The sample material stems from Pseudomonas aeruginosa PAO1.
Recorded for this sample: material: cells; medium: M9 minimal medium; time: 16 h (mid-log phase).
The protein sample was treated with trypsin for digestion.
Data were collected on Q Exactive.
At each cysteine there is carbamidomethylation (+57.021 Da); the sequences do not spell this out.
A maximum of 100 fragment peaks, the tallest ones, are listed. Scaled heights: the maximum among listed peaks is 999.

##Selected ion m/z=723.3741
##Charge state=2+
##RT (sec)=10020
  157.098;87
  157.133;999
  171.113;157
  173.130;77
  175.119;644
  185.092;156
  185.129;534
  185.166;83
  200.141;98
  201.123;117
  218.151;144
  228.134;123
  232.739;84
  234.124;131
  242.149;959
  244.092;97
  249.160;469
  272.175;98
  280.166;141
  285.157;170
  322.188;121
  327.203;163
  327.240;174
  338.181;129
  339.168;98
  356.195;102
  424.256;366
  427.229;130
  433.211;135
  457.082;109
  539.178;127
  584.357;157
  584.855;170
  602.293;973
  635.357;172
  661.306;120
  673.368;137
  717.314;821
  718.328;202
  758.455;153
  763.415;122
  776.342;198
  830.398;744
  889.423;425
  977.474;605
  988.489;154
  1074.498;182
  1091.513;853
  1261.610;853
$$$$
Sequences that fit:
1. AIGLNFIDTYYR 99%
Molecular formula: C68H100N16O19
Monoisotopic mass: 1444.7351 Da
Mass error: -1.0 ppm
Matched intensity: 63%
Cleavages seen: 9 of 11
Protein match: Quinone oxidoreductase (qor, P43903)
Order not shown by the fragments: A1-I2, T9-Y10
Interpreted peaks:
  157.133 a2
  171.113 IG internal
  175.119 y1
  185.129 b2
  200.141 LN-CO internal
  228.134 LN internal
  242.149 b3
  285.157 GLN internal
  338.181 y2
  602.293 y4
  717.314 y5
  830.398 y6
  977.474 y7
  1074.498 y8-NH3
  1091.513 y8
  1261.610 y10
Probable second peptide in the scan: VVQVGDEVEVQVLDIDEER/3 at m/z 724.03, with b3 327.203, y6 776.342, y7 889.423, y8 988.489